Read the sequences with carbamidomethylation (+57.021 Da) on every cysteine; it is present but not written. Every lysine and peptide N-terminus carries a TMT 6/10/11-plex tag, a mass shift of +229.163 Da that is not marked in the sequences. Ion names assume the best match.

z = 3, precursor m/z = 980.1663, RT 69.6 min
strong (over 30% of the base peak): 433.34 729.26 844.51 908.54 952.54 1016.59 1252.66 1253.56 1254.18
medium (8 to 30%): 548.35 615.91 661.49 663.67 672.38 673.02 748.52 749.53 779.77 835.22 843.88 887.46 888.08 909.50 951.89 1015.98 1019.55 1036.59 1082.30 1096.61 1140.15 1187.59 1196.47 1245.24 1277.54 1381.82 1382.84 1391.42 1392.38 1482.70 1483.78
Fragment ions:
ion	m/z
y2	433.34
y3	548.35
b10++	615.91
y4	661.49
b11++	672.38
b12++	729.26
y5	748.52
y5 isotope	749.53
b13++	779.77
b14-H2O++	835.22
b14++	843.88
b15++	887.46
y6	908.54
y6 isotope	909.50
b16++	951.89
b17++	1015.98
y7-NH3	1019.55
y7	1036.59
b20++	1196.47
y9	1252.66
b21++	1253.56
y22++	1277.54
y10	1381.82
y10 isotope	1382.84
y11	1482.70
y11 isotope	1483.78
Best hit: RPSPSSQSSSLLTESEQCSLDGK
Posterior probability: 99%
Error: +0.5 ppm; Matched intensity: 60%; Bonds covered: 13 of 22; Taxon: Homo sapiens; Observed mass: 2937.477 Da

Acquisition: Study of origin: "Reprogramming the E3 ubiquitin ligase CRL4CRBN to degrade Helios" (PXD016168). Origin (species): Homo sapiens. Protein digestion was performed with trypsin. Tandem mass spectra were obtained on Orbitrap Fusion Lumos by means of CID fragmentation. Fragment masses are of low resolution, good to about 0.5 m/z.